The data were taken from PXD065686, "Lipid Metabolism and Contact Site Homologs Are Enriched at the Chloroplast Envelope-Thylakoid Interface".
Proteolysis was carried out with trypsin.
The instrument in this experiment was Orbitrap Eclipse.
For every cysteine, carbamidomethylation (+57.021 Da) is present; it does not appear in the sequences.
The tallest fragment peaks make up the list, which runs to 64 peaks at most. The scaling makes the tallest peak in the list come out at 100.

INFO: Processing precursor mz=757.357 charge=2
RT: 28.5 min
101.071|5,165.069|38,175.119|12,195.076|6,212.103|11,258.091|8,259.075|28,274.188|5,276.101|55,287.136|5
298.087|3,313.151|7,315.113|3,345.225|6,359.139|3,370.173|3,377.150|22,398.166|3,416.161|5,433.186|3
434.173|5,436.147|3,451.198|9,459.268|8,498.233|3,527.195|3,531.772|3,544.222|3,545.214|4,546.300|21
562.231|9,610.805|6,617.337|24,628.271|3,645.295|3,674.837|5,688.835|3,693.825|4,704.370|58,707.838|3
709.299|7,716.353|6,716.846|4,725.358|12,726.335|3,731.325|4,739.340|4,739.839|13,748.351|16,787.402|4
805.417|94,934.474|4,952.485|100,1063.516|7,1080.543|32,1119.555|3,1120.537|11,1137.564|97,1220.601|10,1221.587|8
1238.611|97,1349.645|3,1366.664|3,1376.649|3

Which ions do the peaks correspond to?
y1 at 175.119, y2 at 274.188, y3 at 345.225, y4 at 459.268, y5 at 546.300, y6 at 617.337, y7 at 704.370, y8 at 805.417, y9 at 952.485, y10 at 1080.543, y11 at 1137.564, y12 at 1238.611, y13 at 1366.664, b2 at 276.101, b3 at 377.150, b4 at 434.173, b5 at 562.231, b6 at 709.299, y8-H2O at 787.402, y9-H2O at 934.474, y10-NH3 at 1063.516, y10-H2O++ at 531.772, y11-H2O at 1119.555, y11-NH3 at 1120.537, y12-H2O at 1220.601, y12-NH3 at 1221.587, y12-H2O++ at 610.805, y13-NH3 at 1349.645, y13-H2O++ at 674.837, b2-CH4SO at 212.103, b2-H2O at 258.091, b2-NH3 at 259.075, b3-CH4SO at 313.151, b3-H2O at 359.139, b4-CH4SO at 370.173, b4-H2O at 416.161, b5-CH4SO at 498.233, b5-H2O at 544.222, p-CH4SO++ at 725.358, p-H2O++ at 748.351, internal QTG at 287.136, immonium Q at 101.071

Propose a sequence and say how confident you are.
1. M(ox)QTGQFTSASNAVR, confident, 99%